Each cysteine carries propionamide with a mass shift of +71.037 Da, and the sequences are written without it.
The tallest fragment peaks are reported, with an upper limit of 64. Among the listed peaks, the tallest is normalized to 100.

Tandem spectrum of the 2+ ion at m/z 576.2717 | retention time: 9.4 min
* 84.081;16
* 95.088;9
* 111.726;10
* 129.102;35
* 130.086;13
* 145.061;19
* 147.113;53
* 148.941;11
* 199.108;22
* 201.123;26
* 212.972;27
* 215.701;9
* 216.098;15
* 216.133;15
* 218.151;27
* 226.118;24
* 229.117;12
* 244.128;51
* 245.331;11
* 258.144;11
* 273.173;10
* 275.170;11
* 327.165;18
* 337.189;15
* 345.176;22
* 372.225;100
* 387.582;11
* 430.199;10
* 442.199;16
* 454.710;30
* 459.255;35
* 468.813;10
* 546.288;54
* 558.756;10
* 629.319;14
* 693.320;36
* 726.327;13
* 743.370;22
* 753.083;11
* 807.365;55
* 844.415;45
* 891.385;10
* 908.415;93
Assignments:
| m/z | ion |
|---|---|
| 147.113 | y1 +K |
| 275.170 | y2 +Q |
| 372.225 | y3 +P |
| 459.255 | y4 +S |
| 546.288 | y5 +S |
| 693.320 | y6 +M[Oxidation] |
| 807.365 | y7 +N |
| 908.415 | y8 +T |
| 454.710 | y8²⁺ |
| 145.061 | b2 +SG |
| 244.128 | b3 +V |
| 345.176 | b4 +T |
| 129.102 | y1-H2O |
| 130.086 | y1-NH3 |
| 258.144 | y2-NH3 |
| 743.370 | y7-CH4SO |
| 844.415 | y8-CH4SO |
| 891.385 | y8-NH3 |
| 226.118 | b3-H2O |
| 327.165 | b4-H2O |
| 216.133 | a3 |
| 201.123 | internal-VT |
| 216.098 | internal-TN |
| 84.081 | imm. K-NH3 |
Assignment: SGVTNM[Oxidation]SSPQK (99%)
Modified residues: oxidation on M6
Monoisotopic mass: 1150.5288 Da
Precursor error: +0.0 ppm
Bonds covered: 9 of 10
Stretches of unproven order: S1-G2

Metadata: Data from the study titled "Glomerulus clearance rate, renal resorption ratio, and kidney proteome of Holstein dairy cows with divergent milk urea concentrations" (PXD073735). Origin (species): Bos taurus. The proteins underwent trypsin digestion. The data come from Q Exactive HF.